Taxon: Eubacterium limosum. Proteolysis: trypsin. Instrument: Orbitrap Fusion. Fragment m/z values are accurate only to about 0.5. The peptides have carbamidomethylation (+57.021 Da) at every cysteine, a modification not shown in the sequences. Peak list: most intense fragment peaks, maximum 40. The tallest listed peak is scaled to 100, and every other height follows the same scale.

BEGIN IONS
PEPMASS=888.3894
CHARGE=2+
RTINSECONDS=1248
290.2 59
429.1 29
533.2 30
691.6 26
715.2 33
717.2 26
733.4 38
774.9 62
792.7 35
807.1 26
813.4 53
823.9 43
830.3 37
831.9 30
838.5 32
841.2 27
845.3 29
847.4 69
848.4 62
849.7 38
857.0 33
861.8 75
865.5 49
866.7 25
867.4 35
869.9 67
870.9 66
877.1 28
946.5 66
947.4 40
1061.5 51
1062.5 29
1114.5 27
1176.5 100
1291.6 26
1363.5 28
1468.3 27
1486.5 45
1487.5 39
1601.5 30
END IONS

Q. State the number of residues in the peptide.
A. It contains 16 residues.

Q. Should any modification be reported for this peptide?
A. Nope.

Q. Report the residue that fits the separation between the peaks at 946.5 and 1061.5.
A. It works out to 115.0, which fits aspartate (D) (residue mass 115.0).

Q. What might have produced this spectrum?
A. LNADADDDVNAEKDDR
Confidence: high

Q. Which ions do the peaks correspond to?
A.
y(10): 1176.5
y(7): 847.4
y(8): 946.5
y(14)²⁺: 774.9
y(2): 290.2
y(9): 1061.5
b(14): 1486.5
y(8) M+1: 947.4
b(14) M+1: 1487.5
y(6): 733.4
b(8): 830.3
b(7): 715.2
y(4): 533.2
y(15)²⁺: 831.9
y(9) M+1: 1062.5
b(11): 1114.5
y(11): 1291.6

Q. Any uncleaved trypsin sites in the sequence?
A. No cut occurred after K13, so the count is 1.

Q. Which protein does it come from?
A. Uncharacterized protein (B2M23_15380, A0AAC9W3M5), residues 79 to 94; the same sequence is also encoded elsewhere (other genes: 1).

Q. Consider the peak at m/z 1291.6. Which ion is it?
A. m/z: 1291.6 | Ion: y(11) | Description: the last 11 residues (DDDVNAEKDDR), charge 1+

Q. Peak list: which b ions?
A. b7, b8, b11 and b14.